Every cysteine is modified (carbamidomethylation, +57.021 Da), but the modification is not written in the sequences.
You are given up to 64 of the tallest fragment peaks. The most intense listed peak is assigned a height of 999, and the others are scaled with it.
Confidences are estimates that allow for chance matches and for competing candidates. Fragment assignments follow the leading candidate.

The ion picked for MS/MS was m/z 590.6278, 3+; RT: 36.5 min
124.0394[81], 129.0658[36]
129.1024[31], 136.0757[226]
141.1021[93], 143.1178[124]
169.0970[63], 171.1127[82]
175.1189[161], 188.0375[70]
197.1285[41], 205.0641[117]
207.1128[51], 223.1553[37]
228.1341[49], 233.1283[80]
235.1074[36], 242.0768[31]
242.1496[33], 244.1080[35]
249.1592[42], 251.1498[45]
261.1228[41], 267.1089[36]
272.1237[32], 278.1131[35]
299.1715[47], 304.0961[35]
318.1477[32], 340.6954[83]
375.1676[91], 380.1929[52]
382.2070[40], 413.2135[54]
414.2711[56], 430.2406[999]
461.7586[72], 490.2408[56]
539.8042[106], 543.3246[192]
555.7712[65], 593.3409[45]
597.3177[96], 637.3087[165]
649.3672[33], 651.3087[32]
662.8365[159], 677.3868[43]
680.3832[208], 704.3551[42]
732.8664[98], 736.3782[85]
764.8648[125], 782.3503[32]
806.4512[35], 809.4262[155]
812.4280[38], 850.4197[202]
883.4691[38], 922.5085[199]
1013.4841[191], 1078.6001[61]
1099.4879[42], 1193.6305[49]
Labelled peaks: 175.1189 [y1 +R]; 430.2406 [y4 +PSA]; 543.3246 [y5 +I]; 680.3832 [y6 +H]; 340.6954 [y6++]; 809.4262 [y7 +E]; 922.5085 [y8 +L]; 461.7586 [y8++]; 1078.6001 [y10 +GV]; 539.8042 [y10++]; 1193.6305 [y11 +D]; 597.3177 [y11++]; 662.8365 [y12++ +M]; 764.8648 [y14++ +GM(+15.99)]; 129.0658 [b2 +AG]; 242.1496 [b3 +L]; 299.1715 [b4 +G]; 413.2135 [y4-NH3]; 207.1128 [y4-NH3++]; 732.8664 [y14-CH4SO++]; 382.2070 [b5-CH4SO]; 143.1178 [int(GL-CO)]; 171.1127 [int(GL)]; 205.0641 [int(GM(+15.99))]; 223.1553 [int(HI-CO)]; 228.1341 [int(GLG)]; 251.1498 [int(HI)]; 267.1089 [int(EH)]; 272.1237 [int(DGV)]; 304.0961 [int(MDG)]; 318.1477 [int(LGM(+15.99))]; 375.1676 [int(GLGM(+15.99))]; 380.1929 [int(LEH)]
Hits:
1. AGLGM(+15.99)MDGVLEHIPSAR: very likely
PTMs: oxidation on M5
Molecular formula: C74H124N22O24S2
Error: +0.9 ppm
Bonds covered: 12 of 16
Source protein: Uracil phosphoribosyltransferase (upp, B6EJU2)
Residues: 79-95
Measured neutral mass: 1768.862 Da

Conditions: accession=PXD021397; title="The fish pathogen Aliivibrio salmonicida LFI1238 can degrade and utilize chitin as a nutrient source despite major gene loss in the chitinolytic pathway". The sample was obtained from Aliivibrio salmonicida LFI1238. Sample conditions: strain: LFI1238; medium: minimal medium with 1% beta-chitin as sole carbon source; time: mid-exponential phase. Proteins were proteolysed with trypsin. The peptide ions were fragmented by HCD; the mass spectrometer was Q Exactive.